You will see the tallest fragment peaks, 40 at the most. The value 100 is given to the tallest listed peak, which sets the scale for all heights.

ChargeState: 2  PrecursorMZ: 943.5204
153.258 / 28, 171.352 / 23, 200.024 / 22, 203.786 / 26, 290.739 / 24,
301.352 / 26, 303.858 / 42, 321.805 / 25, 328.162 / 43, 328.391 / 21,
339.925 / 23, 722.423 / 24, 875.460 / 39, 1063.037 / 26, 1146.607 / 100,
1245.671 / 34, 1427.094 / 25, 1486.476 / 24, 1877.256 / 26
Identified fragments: y9 = 875.460 | y12 = 1146.607 | y13 = 1245.671 | b4 = 328.162 | b8-H2O = 722.423
Top candidate: NAAAVLTVGTLPAGVTSTSR (low)

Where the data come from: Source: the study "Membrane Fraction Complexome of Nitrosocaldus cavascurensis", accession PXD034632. The sample analysed here came from Candidatus Nitrosocaldus cavascurensis. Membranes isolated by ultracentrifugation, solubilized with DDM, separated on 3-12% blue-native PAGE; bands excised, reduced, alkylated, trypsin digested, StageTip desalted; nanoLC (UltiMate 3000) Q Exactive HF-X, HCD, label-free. Conditions of this sample: material: cell membrane fraction; medium: freshwater medium with 1 mM ammonium chloride and 1 mM pyruvate; setting: bioreactor batch culture at 68 °C, pH 7.0; extract: n-dodecyl-beta-D-maltoside solubilized membrane proteins, blue-native PAGE gel bands. Enzyme: trypsin. Processing: isotope clusters collapsed and converted to charge 1; other peaks left as measured.